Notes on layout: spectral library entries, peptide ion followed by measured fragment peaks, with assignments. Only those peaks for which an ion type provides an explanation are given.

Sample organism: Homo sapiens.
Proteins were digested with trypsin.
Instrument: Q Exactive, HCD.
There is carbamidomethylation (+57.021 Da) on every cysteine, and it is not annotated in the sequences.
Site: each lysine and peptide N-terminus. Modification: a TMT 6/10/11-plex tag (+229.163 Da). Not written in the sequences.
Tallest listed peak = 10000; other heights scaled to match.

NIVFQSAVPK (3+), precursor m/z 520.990
120.081 / 2554 imm. F;
198.088 / 967 int QS-H2O;
216.098 / 163 int QS;
230.171 / 2698 tag ion;
237.168 / 1448 y(2)^2;
276.135 / 692 int FQ;
316.219 / 139 a(1);
344.214 / 1825 b(1);
376.276 / 3359 y(1);
429.303 / 1237 a(2);
457.298 / 4922 b(2);
473.329 / 10000 y(2);
528.373 / 496 a(3);
556.367 / 7383 b(3);
572.398 / 384 y(3);
643.437 / 122 y(4);
675.441 / 406 a(4);
703.436 / 2568 b(4);
730.469 / 200 y(5);
803.497 / 167 a(5);
831.495 / 683 b(5);
900.516 / 1055 b(6)-H2O;
918.526 / 522 b(6);
961.564 / 149 a(7);
971.558 / 247 b(7)-H2O;
989.559 / 254 b(7)
Probability correct: 99%

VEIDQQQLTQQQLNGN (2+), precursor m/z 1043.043
212.103 / 743 int TQ-H2O;
228.134 / 773 int LN;
230.113 / 1058 int TQ;
230.170 / 1779 tag ion;
257.124 / 3005 int QQ;
286.115 / 410 y(3)-H2O;
287.098 / 776 y(3)-NH3;
301.244 / 781 a(1);
304.126 / 942 y(3);
329.239 / 1981 b(1);
358.172 / 726 int TQQ;
399.198 / 359 y(4)-H2O;
400.182 / 380 y(4)-NH3;
458.281 / 4944 b(2);
471.256 / 417 int QQLT;
543.371 / 713 a(3);
571.365 / 3271 b(3);
686.392 / 10000 b(4);
786.457 / 1122 a(5);
814.450 / 4397 b(5);
914.515 / 1539 a(6);
942.510 / 5483 b(6);
1053.542 / 836 b(7)-NH3;
1070.567 / 7754 b(7);
1155.660 / 1138 a(8);
1166.631 / 392 b(8)-NH3;
1183.653 / 3691 b(8);
1266.688 / 1755 b(9)-H2O;
1284.704 / 1702 b(9);
1394.746 / 399 b(10)-H2O;
1412.752 / 364 b(10);
1540.807 / 350 b(11)
Probability correct: 99%

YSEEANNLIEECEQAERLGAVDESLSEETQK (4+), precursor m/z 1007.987
173.128 / 775 int SL-CO;
189.087 / 989 int SE-CO;
199.071 / 875 int SE-H2O;
201.123 / 657 int SL;
217.082 / 2037 int SE;
229.093 / 722 int NN;
230.170 / 5283 tag ion;
241.082 / 648 int EE-H2O;
245.077 / 995 int DE;
259.092 / 795 int EE;
290.081 / 777 int EC;
314.099 / 1704 int DES-H2O;
332.109 / 665 int DES;
346.124 / 784 int SEE;
376.276 / 10000 y(1);
393.234 / 1124 b(1);
480.266 / 1084 b(2);
487.306 / 2019 y(2)-NH3;
504.334 / 6074 y(2);
605.382 / 8657 y(3);
609.308 / 2480 b(3);
710.354 / 951 a(4);
716.414 / 1523 y(4)-H2O;
734.424 / 4700 y(4);
738.350 / 5020 b(4);
809.388 / 3601 b(5);
863.466 / 3250 y(5);
923.430 / 3455 b(6);
932.489 / 1525 y(6)-H2O;
950.499 / 6875 y(6);
1020.447 / 763 b(7)-NH3;
1037.473 / 7183 b(7);
1063.580 / 690 y(7);
1122.562 / 709 a(8);
1148.019 / 2208 b(17)^2;
1148.525 / 3447 b(17)^2 isotope;
1150.552 / 4307 b(8);
1204.561 / 760 b(18)^2;
1233.079 / 1691 b(19)^2;
1254.600 / 1526 y(20)^2;
1263.640 / 2510 b(9);
1268.595 / 2969 b(20)^2;
1375.645 / 2285 b(22)^2;
1392.693 / 984 b(10);
1394.684 / 881 y(10);
1474.675 / 743 b(24)-H2O^2;
1475.172 / 1920 b(24)-NH3^2;
1521.729 / 672 b(11)
Probability correct: 99%

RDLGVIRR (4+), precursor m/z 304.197
158.092 / 1097 y(1)-NH3;
175.119 / 10000 y(1);
193.639 / 2561 b(1)^2;
214.142 / 437 y(3)-NH3^2;
222.656 / 399 y(3)^2;
230.170 / 3917 tag ion;
251.152 / 5649 b(2)^2;
272.190 / 878 y(4)^2;
300.700 / 7863 y(5)^2;
307.694 / 399 b(3)^2;
314.194 / 2822 y(2)-NH3;
336.205 / 5635 b(4)^2;
357.242 / 4995 y(6)^2;
385.740 / 1246 b(5)^2;
414.755 / 1864 y(7)^2;
427.278 / 4479 y(3)-NH3;
484.271 / 5247 b(2)-NH3;
526.346 / 1072 y(4)-NH3;
583.365 / 2102 y(5)-NH3;
597.357 / 463 b(3)-NH3;
654.377 / 1305 b(4)-NH3;
671.402 / 855 b(4);
742.478 / 444 a(5);
770.473 / 427 b(5)
Probability correct: 99%

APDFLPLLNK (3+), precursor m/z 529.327
120.081 / 1965 imm. F;
183.149 / 3254 int LP-CO;
211.144 / 1804 int LP;
213.087 / 493 int PD;
230.170 / 5049 tag ion;
273.212 / 1089 a(1);
301.207 / 2920 b(1);
324.229 / 106 int LPL;
360.155 / 387 int PDF;
376.276 / 3269 y(1);
407.274 / 328 y(5)^2;
473.292 / 767 y(2)-NH3;
490.318 / 5635 y(2);
513.287 / 10000 b(3);
586.374 / 276 y(3)-NH3;
603.403 / 4170 y(3);
632.361 / 1340 a(4);
660.355 / 7627 b(4);
716.488 / 1089 y(4);
745.444 / 1436 a(5);
773.440 / 4290 b(5);
796.508 / 133 y(5)-NH3;
813.539 / 1753 y(5);
870.493 / 168 b(6);
955.579 / 103 a(7);
983.574 / 157 b(7)
Probability correct: 99%

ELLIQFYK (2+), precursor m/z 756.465
120.081 / 944 imm. F;
136.076 / 545 imm. Y;
199.181 / 301 int LL-CO;
227.176 / 655 int LL;
230.170 / 9209 tag ion;
242.150 / 517 int IQ;
331.218 / 3640 a(1);
355.234 / 158 int LIQ;
359.213 / 7764 b(1);
359.248 / 199 y(1)-NH3;
376.276 / 5010 y(1);
389.218 / 148 int IQF;
444.302 / 2695 a(2);
472.297 / 9927 b(2);
539.339 / 4390 y(2);
557.387 / 1866 a(3);
585.381 / 10000 b(3);
670.471 / 834 a(4);
686.408 / 3440 y(3);
698.465 / 4661 b(4);
796.454 / 732 y(4)-H2O;
797.442 / 1295 y(4)-NH3;
798.530 / 818 a(5);
814.467 / 3813 y(4);
826.524 / 4536 b(5);
927.551 / 2445 y(5);
945.599 / 487 a(6);
973.593 / 1349 b(6);
1040.631 / 1453 y(6);
1153.719 / 1320 y(7)
Probability correct: 99%